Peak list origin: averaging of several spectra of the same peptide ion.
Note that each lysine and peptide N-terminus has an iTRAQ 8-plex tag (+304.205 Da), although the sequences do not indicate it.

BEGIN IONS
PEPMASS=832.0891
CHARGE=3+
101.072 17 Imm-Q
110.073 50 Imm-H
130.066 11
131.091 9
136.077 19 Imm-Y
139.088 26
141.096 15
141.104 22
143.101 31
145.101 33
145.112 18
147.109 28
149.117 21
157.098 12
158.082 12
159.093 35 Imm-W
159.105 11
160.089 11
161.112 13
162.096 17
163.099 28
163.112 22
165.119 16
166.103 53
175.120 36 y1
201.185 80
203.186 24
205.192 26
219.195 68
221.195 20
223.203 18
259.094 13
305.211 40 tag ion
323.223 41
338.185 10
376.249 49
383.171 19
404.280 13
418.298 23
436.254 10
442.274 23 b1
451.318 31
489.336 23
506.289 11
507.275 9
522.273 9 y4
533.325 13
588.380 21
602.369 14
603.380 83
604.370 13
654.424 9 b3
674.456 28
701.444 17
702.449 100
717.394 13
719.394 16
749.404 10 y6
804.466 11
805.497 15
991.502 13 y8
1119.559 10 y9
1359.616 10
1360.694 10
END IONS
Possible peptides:
1. HLVGNYGSGWQNQQVEFAR, 0.90
Elemental formula: C104[13C]7H164N33[15N]O32
Monoisotopic mass: 2493.2456 Da
Share of listed intensity explained: 18%
Bond coverage: 7 of 18

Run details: The sample was sourced from Escherichia coli. The technique used to fragment the peptides was HCD.